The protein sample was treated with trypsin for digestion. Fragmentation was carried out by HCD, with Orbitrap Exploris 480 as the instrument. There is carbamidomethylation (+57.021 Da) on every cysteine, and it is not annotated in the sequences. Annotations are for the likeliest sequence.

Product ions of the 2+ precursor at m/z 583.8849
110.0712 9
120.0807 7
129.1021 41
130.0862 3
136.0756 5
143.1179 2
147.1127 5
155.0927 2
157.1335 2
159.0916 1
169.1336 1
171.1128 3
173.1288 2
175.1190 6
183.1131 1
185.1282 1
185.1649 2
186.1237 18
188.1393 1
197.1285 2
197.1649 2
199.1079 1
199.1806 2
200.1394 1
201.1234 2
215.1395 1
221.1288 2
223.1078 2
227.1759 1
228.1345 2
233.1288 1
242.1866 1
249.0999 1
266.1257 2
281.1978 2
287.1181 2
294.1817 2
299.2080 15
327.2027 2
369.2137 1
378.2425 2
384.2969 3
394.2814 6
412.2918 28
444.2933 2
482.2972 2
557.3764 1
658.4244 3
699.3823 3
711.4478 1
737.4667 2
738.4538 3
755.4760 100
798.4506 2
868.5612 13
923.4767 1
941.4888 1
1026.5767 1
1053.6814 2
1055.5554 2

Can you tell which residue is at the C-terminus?
Arginine (R).

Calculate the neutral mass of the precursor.
By the relation M = (m/z − 1.00728) × 2, M is 1165.755 Da.

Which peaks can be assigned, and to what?
y1 (175.1190), y4 (444.2933), y5 (557.3764), y6 (658.4244), y7 (755.4760), y7++ (378.2425), y8 (868.5612), y10 (1053.6814), b2 (171.1128), b3 (299.2080), b4 (412.2918), y7-H2O (737.4667), y7-NH3 (738.4538), b3-H2O (281.1978), b4-H2O (394.2814), a2 (143.1179), a4 (384.2969), int(GK) (186.1237), int(TL-H2O) (197.1285), int(PT) (199.1079), int(TL) (215.1395), int(KI) (242.1866), int(PTLG) (369.2137), int(PTLGI) (482.2972)

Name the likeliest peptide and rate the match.
IGKIPTLGIVR, probability 99%

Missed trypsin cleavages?
Yes, 1: after K3.